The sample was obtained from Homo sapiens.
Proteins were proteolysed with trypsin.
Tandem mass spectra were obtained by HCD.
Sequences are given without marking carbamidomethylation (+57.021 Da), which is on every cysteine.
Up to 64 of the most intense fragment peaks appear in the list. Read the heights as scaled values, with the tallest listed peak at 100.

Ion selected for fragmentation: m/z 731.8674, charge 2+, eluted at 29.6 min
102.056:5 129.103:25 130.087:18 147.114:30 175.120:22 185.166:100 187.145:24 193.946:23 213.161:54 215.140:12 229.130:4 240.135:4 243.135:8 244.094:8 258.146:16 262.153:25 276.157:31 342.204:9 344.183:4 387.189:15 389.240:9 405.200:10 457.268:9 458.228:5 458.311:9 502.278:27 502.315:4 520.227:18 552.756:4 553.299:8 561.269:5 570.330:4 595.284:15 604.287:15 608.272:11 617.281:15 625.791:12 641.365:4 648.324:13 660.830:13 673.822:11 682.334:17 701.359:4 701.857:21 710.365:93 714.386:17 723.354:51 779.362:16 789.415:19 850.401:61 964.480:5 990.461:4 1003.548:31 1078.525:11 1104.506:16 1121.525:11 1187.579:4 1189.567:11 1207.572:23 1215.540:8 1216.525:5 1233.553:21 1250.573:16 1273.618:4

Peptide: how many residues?
Peptide length = 12 residues.

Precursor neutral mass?
It is 1461.720 Da, since (m/z − 1.00728) × 2 gives that value.

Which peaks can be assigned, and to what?
102.056 = E immonium | 129.103 = y1-H2O | 130.087 = y1-NH3 | 147.114 = y1 | 185.166 = a2 | 213.161 = b2 | 215.140 = int IE-CO | 229.130 = int R(cit)A | 243.135 = int IE | 244.094 = int EN | 258.146 = y2-H2O | 276.157 = y2 | 342.204 = b3 | 387.189 = y3-H2O | 405.200 = y3 | 520.227 = y4 | 552.756 = y9-NH3++ | 561.269 = y9++ | 617.281 = y10-NH3++ | 625.791 = y10++ | 648.324 = y5 | 673.822 = y11-NH3++ | 682.334 = y11++ | 723.354 = prec-NH3++ | 779.362 = y6 | 850.401 = y7 | 990.461 = y8-NH3 | 1104.506 = y9-NH3 | 1121.525 = y9 | 1187.579 = b10 | 1233.553 = y10-NH3 | 1250.573 = y10

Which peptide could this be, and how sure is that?
1. VIENR(cit)AMKDEEK	98%

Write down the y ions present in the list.
y1, y2, y3, y4, y5, y6, y7, y9, y10 and y11.